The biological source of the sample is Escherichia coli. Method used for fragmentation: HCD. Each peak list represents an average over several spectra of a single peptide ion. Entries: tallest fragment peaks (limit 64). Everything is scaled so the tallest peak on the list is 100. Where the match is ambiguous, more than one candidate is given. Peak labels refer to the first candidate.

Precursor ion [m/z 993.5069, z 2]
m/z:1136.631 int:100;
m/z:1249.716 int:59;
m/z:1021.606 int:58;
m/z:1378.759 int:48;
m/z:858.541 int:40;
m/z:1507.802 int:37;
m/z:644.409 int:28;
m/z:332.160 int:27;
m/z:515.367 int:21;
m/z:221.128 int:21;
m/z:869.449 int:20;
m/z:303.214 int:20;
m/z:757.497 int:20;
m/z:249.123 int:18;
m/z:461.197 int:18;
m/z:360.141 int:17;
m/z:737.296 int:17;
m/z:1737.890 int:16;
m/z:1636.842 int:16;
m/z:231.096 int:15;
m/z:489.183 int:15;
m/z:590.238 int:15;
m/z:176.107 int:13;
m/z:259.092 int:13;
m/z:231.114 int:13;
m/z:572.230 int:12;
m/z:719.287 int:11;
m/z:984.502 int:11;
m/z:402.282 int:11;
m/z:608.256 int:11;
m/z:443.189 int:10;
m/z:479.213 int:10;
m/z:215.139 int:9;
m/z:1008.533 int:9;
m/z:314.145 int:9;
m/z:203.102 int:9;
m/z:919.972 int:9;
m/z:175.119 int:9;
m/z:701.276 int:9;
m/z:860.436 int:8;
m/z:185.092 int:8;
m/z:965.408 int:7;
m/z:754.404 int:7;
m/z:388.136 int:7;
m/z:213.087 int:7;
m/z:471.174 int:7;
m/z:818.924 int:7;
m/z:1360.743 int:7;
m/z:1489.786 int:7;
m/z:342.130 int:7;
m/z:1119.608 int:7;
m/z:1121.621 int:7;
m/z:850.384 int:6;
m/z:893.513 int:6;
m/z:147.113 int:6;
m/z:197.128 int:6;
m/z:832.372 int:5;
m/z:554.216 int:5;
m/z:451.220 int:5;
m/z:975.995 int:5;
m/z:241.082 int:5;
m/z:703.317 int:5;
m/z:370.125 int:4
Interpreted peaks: 147.113 is y1 | 185.092 is TT-H2O internal | 197.128 is TI-H2O internal | 203.102 is TT internal | 213.087 is TE-H2O internal | 215.139 is TI internal | 221.128 is a2 | 231.096 is TE internal | 231.114 is b2-H2O | 241.082 is EE-H2O internal | 249.123 is b2 | 259.092 is EE internal | 303.214 is y2 | 332.160 is b3-H2O | 342.130 is TEE-H2O internal | 360.141 is TEE internal | 370.125 is EEE-H2O internal | 388.136 is EEE internal | 402.282 is y3 | 451.220 is a4 | 479.213 is b4 | 489.183 is TEEE internal | 515.367 is y4 | 608.256 is b5 | 644.409 is y5 | 719.287 is b6-H2O | 737.296 is b6 | 754.404 is y12²⁺ | 757.497 is y6 | 818.924 is y13²⁺ | 832.372 is b7-H2O | 850.384 is b7 | 858.541 is y7 | 860.436 is y14-H2O²⁺ | 869.449 is y14²⁺ | 919.972 is y15²⁺ | 965.408 is b8 | 984.502 is parent-H2O²⁺ | 1021.606 is y8 | 1119.608 is y9-NH3 | 1136.631 is y9 | 1249.716 is y10 | 1360.743 is y11-H2O | 1378.759 is y11 | 1489.786 is y12-H2O | 1507.802 is y12 | 1636.842 is y13 | 1737.890 is y14
ID: FTTEEEIDYTIELVRK (prob. 99%)
Formula: C89H140N20O31 | Monoisotopic mass: 1984.9993 Da | Intensity explained: 86% | Bond coverage: 15 of 15 | Organism: Escherichia coli